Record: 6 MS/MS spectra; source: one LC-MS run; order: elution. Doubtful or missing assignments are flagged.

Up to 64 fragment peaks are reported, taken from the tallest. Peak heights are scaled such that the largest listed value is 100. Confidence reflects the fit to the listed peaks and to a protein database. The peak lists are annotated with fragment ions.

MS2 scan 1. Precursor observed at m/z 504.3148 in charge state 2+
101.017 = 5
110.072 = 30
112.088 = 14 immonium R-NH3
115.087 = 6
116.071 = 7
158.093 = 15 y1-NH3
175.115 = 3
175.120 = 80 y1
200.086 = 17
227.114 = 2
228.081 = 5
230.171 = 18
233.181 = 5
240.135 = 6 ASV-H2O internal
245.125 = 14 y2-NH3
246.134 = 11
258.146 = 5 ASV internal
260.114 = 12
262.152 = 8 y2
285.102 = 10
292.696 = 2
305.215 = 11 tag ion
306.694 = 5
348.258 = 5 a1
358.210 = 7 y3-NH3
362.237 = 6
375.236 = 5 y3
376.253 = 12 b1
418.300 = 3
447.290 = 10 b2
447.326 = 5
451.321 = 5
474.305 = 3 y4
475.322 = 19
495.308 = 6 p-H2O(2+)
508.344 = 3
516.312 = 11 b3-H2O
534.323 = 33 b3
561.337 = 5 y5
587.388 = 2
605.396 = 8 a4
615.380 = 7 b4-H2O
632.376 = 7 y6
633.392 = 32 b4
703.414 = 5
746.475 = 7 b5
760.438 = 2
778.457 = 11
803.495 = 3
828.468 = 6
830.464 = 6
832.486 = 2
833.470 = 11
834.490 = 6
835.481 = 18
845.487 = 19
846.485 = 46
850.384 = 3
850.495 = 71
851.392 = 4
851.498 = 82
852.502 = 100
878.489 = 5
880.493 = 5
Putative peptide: [TMTpro]-AASVISR 0.50 or [TMTpro]-AASVLSR 0.50
Measured neutral mass: 1006.615 Da

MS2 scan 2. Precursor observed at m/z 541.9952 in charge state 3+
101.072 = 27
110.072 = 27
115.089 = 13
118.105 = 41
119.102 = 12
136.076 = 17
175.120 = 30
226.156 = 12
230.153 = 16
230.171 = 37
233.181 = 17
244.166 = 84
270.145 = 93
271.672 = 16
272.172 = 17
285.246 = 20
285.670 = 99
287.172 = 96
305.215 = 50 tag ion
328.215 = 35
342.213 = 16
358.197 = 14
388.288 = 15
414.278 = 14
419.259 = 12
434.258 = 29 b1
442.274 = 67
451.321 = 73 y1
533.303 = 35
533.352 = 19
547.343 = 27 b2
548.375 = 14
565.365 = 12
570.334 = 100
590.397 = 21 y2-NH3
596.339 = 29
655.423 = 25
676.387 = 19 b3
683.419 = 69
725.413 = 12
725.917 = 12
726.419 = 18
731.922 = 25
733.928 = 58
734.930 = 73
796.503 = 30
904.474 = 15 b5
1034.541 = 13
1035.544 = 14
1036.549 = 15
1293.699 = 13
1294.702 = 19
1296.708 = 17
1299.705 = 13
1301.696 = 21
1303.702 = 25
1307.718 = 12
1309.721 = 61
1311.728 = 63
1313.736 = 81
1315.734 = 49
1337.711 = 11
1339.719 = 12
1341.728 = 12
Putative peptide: [TMTpro]-ELENNIRK[TMTpro] 0.90
Modifications: a TMTpro tag on the N-terminus and a TMTpro tag on K8
Calculated mass: 1622.9601 Da
Measured neutral mass: 1622.964 Da
Stretches of unproven order: I6-R7

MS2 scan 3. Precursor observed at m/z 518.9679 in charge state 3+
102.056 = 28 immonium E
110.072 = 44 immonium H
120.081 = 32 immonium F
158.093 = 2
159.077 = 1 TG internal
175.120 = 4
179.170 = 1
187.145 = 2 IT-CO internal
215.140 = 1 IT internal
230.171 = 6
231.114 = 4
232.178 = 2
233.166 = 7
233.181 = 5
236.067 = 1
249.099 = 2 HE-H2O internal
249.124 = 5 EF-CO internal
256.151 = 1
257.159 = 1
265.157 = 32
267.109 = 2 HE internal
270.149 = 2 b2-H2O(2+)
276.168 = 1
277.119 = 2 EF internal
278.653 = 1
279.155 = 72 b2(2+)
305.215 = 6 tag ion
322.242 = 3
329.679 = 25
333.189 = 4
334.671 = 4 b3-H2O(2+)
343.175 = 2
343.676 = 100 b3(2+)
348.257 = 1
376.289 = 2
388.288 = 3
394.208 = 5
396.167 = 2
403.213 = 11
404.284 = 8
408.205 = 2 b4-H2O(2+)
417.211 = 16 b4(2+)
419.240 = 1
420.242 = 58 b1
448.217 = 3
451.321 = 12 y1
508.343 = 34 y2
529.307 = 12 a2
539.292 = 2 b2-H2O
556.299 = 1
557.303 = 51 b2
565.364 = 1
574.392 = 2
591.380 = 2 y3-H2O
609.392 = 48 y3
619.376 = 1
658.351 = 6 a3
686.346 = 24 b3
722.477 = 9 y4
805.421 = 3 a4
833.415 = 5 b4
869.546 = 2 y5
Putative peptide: [TMTpro]-DHEFITGK[TMTpro] 0.99
Modifications: a TMTpro tag on the N-terminus and a TMTpro tag on K8
Calculated mass: 1553.8699 Da
Measured neutral mass: 1553.882 Da
Stretches of unproven order: none

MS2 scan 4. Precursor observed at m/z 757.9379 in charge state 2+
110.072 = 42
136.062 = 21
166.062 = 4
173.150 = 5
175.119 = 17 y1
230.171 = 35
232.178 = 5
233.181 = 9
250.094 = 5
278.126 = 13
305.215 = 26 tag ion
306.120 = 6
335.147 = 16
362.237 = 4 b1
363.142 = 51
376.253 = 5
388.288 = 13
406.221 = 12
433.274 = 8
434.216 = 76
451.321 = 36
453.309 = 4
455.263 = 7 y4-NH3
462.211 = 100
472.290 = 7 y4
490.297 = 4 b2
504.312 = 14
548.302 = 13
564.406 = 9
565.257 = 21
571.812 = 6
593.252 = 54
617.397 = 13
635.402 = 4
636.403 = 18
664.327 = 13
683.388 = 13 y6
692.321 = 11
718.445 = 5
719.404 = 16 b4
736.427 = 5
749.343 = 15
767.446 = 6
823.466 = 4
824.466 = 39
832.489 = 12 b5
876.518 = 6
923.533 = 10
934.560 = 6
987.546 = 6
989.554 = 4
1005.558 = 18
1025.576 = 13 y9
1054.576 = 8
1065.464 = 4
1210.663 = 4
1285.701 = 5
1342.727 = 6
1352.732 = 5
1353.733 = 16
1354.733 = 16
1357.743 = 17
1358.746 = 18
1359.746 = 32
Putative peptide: [TMTpro]-GQTQIPNPSLR 0.90
Modifications: a TMTpro tag on the N-terminus
Calculated mass: 1513.8537 Da
Measured neutral mass: 1513.861 Da
Stretches of unproven order: T3-Q4, P6-N7, P8-L10

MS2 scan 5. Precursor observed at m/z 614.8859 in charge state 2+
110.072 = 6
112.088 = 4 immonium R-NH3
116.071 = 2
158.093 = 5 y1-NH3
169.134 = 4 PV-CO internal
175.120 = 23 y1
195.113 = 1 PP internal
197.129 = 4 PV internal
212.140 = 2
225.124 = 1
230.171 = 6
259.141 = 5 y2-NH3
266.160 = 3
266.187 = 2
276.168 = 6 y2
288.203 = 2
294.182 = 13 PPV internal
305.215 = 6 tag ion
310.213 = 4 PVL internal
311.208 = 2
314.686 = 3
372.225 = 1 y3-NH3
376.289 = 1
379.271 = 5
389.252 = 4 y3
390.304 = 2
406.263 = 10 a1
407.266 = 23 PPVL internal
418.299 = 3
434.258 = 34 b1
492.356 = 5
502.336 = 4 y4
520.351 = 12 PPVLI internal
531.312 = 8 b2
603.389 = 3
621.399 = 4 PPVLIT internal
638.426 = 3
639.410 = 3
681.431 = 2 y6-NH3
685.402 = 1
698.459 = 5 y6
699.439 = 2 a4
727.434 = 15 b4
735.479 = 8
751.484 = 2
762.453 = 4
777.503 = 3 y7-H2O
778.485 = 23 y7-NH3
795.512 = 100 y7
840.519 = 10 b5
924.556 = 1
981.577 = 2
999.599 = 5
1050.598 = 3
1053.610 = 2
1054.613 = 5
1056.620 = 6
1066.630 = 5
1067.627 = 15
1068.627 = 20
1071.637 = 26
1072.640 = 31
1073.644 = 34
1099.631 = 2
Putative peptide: [TMTpro]-EPPVLITR 0.99
Modifications: a TMTpro tag on the N-terminus
Calculated mass: 1227.7512 Da
Measured neutral mass: 1227.757 Da
Stretches of unproven order: P3-V4

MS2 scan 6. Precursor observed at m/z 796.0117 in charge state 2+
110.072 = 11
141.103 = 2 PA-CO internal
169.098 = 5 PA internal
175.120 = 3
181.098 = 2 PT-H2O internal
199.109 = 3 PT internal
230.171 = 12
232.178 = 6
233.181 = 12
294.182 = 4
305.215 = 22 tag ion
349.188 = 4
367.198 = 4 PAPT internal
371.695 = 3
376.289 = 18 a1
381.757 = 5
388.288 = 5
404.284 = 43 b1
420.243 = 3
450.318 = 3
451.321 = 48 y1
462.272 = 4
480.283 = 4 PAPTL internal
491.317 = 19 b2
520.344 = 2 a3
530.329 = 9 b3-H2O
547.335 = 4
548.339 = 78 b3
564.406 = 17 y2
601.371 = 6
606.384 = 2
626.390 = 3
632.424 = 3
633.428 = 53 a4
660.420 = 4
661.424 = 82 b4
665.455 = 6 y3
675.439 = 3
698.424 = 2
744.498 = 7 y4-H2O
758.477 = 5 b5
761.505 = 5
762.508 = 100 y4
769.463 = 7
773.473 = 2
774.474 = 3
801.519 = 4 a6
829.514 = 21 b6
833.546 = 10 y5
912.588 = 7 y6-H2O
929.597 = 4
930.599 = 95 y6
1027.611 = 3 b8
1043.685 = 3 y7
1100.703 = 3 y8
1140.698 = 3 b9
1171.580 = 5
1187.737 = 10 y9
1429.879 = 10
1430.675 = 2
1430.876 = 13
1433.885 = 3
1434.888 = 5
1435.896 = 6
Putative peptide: [TMTpro]-VSGIPAPTLK[TMTpro] 0.99
Modifications: a TMTpro tag on the N-terminus and a TMTpro tag on K10
Calculated mass: 1590.0002 Da
Measured neutral mass: 1590.009 Da
Stretches of unproven order: none

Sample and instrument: The analysed material came from Mus musculus. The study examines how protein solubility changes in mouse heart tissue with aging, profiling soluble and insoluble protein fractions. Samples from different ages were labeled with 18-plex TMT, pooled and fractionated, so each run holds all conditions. Sample conditions: material: heart tissue; fraction: 31. Digestion of the proteins employed trypsin. Run on Q Exactive HF, fragmented with HCD.